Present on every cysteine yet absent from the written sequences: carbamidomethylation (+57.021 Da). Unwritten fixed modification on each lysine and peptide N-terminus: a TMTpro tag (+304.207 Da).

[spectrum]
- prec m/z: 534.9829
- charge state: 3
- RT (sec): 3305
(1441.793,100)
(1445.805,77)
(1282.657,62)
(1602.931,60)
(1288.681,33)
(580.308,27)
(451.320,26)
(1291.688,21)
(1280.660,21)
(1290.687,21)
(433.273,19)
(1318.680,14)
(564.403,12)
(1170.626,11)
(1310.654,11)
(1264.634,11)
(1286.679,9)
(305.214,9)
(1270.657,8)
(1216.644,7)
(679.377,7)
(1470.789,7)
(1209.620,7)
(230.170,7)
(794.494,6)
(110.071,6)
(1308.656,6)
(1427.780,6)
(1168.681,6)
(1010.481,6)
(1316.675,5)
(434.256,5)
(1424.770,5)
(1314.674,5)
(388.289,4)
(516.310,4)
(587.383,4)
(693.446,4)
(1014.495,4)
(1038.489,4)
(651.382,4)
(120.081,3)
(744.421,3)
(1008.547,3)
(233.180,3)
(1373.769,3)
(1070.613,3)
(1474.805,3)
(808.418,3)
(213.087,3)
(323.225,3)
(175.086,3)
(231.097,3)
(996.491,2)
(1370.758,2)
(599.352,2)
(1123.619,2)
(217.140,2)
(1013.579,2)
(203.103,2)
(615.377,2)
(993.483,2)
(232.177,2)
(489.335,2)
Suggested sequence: AQSAFTELK, 0.25; or EVGVALQEK, carrying a sodium ion in place of a proton (+21.982 Da) at an undetermined site, 0.15; or another sequence or form, 0.60
Observed mass: 1601.927 Da
Fragment assignments, assuming the first: 120.081 (imm. F), 305.214 (tag ion), 451.320 (y1), 564.403 (y2), 693.446 (y3), 794.494 (y4), 1602.931 (prec)

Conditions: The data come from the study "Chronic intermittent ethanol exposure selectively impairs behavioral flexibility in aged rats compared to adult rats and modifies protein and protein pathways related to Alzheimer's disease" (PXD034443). The biological material was derived from Rattus norvegicus. Conditions of this sample: material: hippocampus; time: aged (70 weeks old at start); tmt mix: ethanol gavage and water gavage rats; fraction: 23. enzyme=trypsin. The measurements were made on Q Exactive HF.